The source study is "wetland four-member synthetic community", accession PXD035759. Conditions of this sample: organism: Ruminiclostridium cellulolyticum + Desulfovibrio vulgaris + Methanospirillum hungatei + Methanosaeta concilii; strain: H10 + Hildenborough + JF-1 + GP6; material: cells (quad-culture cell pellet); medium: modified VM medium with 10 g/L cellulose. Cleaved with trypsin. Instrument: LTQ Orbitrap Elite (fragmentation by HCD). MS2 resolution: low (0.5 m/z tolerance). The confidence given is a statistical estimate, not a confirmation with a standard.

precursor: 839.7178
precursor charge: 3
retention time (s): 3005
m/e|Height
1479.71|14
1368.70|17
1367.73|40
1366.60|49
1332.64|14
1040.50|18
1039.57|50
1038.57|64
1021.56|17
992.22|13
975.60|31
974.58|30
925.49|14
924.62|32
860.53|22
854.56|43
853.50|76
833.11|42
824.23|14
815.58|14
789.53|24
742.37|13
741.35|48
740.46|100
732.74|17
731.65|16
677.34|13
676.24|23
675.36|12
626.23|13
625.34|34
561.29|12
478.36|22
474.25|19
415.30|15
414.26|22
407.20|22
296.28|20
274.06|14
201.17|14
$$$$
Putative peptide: ISLTNSDM(ox)NSDGDINALDFAM(ox)LK (0.99)
PTMs: oxidation on M8 and oxidation on M21 | Theoretical neutral mass: 2516.1411 Da | Intensity explained: 66% | Bonds covered: 9 of 22 | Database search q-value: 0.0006 | From protein: cellulase (Ccel_0740, B8I7W1) | Taxon: Ruminiclostridium cellulolyticum | Neutral mass: 2516.132 Da
Peak identities:
740.46 → y6+
853.50 → y7+
1038.57 → y9+
1039.57 → y9+ 13C
1366.60 → b13+
741.35 → y6+ 13C
854.56 → y7+ 13C
833.11 → b16++
1367.73 → b13+ 13C
625.34 → y5+
924.62 → y8+
478.36 → y4+
407.20 → y3+
296.28 → b3-H2O+
1021.56 → y9-NH3+
201.17 → b2+
1479.71 → b14+
925.49 → y8+ 13C
626.23 → y5+ 13C